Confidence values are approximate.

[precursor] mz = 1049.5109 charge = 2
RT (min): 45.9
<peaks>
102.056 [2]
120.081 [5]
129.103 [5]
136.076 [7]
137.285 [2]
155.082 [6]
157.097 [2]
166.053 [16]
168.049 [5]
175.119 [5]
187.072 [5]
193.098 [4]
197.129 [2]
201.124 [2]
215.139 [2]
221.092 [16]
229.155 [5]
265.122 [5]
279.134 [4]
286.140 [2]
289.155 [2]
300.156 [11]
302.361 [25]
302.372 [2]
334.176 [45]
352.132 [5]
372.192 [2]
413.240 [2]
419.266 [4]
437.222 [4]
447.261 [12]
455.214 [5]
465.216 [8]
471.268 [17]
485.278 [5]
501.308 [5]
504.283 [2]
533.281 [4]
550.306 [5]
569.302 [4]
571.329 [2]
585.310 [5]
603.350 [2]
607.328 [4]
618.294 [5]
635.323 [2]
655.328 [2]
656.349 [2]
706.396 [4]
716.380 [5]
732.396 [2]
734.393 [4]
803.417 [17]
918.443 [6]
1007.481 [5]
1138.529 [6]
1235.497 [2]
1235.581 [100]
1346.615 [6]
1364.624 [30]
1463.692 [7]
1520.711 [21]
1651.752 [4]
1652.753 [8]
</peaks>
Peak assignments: 102.056 -> immonium E, 120.081 -> immonium F, 129.103 -> internal GV-28, 136.076 -> immonium Y, 155.082 -> internal PG, 157.097 -> internal GV, 175.119 -> y1, 193.098 -> a2, 221.092 -> b2, 286.140 -> internal GVE, 334.176 -> b3, 419.266 -> a4, 447.261 -> b4, 471.268 -> y5, 585.310 -> y6, 607.328 -> a6, 618.294 -> y12(2+), 635.323 -> b6, 656.349 -> y7, 706.396 -> a7, 716.380 -> b7-18, 734.393 -> b7, 803.417 -> y8, 918.443 -> y9, 1138.529 -> y11, 1235.581 -> y12, 1346.615 -> y13-18, 1364.624 -> y13, 1463.692 -> y14, 1520.711 -> y15, 1651.752 -> y16
What it could be:
  GYLLMGVEPGYDFANPAGAR - 0.99
Mods: none
Elemental formula: C95H140N24O28S
Calculated mass: 2096.9990 Da
Share of listed intensity explained: 69%
Bond coverage: 14 of 19
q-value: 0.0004
Precursor neutral mass: 2097.007 Da
Residues the ladder does not order: G1-Y2, G10-Y11, P16-A19

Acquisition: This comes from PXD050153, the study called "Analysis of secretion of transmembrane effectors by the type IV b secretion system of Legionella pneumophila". Taxon: Legionella pneumophila. Cleavage enzyme: trypsin. Fragmentation was carried out by HCD, with Q Exactive as the instrument.